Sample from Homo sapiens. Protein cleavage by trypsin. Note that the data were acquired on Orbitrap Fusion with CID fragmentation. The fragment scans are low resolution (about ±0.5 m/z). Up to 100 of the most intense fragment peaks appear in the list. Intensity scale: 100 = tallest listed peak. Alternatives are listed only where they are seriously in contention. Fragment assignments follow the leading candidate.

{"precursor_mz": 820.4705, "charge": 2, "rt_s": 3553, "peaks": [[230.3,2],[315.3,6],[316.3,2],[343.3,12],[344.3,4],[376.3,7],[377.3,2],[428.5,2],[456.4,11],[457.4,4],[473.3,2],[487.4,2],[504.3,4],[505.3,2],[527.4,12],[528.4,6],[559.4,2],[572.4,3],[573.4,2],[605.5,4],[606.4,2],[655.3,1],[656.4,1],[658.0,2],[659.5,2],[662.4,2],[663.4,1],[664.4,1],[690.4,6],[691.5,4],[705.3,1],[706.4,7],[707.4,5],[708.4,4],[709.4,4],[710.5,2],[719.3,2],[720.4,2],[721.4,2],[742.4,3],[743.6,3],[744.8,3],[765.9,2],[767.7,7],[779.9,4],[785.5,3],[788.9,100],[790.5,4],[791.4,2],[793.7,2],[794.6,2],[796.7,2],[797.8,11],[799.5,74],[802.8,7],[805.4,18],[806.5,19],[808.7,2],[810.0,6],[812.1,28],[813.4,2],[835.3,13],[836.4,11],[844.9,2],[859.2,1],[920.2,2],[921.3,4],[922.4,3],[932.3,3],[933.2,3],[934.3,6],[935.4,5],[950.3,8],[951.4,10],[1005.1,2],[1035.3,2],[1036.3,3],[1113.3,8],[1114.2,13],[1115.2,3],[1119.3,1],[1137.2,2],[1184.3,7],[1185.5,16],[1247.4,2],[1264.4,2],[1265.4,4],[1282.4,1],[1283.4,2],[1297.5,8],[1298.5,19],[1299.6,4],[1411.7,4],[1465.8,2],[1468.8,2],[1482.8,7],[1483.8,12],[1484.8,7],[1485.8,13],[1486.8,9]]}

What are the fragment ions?
y1 +K(+229.16) at 376.3, y2 +Q at 504.3, y3 +T at 605.5, y4 +T at 706.4, y5 +E at 835.3, y6 +D at 950.3, y9 +LAY at 1297.5, b1 +(+229.16)-I at 343.3, b2 +L at 456.4, b3 +A at 527.4, b4 +Y at 690.4, b5 +D at 805.4, b6 +E at 934.3, b7 +T at 1035.3, y6-H2O at 932.3, a4 at 662.4, y1 isotope at 377.3, b2 isotope at 457.4, y2 isotope at 505.3, b6 isotope at 935.4

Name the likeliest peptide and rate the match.
(+229.16)-ILAYDETTQK(+229.16)
Est. probability: 99%
Also possible: -

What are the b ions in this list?
b1, b2, b3, b4, b5, b6 and b7.

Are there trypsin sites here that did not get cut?
None were missed.

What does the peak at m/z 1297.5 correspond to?
Peak m/z 1297.5 -> y9: the last 9 residues (LAYDETTQK), charge 1+.

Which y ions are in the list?
y1, y2, y3, y4, y5, y6 and y9.